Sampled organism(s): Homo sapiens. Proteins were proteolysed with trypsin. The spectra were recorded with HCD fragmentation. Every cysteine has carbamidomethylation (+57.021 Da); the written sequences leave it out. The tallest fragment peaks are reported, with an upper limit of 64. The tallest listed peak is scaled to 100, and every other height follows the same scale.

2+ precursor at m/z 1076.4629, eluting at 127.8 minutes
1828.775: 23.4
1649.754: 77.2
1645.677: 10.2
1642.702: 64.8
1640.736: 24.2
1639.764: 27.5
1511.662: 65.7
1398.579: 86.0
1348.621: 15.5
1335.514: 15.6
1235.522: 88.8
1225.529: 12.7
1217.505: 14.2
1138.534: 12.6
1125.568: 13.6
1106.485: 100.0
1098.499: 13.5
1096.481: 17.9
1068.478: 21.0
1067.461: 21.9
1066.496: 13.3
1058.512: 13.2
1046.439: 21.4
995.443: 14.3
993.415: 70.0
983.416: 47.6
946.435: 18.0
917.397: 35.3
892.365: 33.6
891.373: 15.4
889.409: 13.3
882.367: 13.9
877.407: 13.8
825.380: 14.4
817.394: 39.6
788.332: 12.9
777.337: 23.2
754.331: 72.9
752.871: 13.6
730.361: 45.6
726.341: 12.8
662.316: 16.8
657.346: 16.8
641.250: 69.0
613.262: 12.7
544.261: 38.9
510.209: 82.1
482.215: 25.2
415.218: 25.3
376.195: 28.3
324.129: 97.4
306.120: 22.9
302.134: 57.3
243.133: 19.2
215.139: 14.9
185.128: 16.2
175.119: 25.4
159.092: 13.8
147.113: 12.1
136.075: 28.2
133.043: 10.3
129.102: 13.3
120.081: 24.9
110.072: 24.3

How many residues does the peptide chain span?
Number of residues: 18.

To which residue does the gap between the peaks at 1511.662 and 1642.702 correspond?
A residue mass of 131.040, that of methionine (M), matches the observed gap of 131.040.

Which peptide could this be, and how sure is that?
* ADHWMLYECESPWAGGSR (prob. 99%)

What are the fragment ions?
110.07 [imm. H]; 133.04 [imm. C(cam)]; 136.08 [imm. Y]; 159.09 [imm. W]; 175.12 [y1]; 306.12 [b3-18]; 324.13 [b3]; 376.20 [y4]; 482.22 [a4]; 510.21 [b4]; 641.25 [b5]; 726.34 [a6]; 730.36 [y7]; 754.33 [b6]; 817.39 [y8]; 917.40 [b7]; 946.44 [y9]; 983.42 [y16(2+)]; 1046.44 [b8]; 1067.46 [precursor-18(2+)]; 1106.49 [y10]; 1217.51 [y11-18]; 1235.52 [y11]; 1335.51 [b10]; 1398.58 [y12]; 1511.66 [y13]; 1642.70 [y14]; 1828.78 [y15]

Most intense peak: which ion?
The peak at m/z 1106.485 is y10: the last 10 residues (CESPWAGGSR), charge 1+.

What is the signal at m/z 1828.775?
Identity of m/z 1828.775: y15 - the last 15 residues (WMLYECESPWAGGSR), charge 1+.

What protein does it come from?
Acyl-coenzyme A thioesterase 8 (ACOT8, O14734), residues 267 to 284.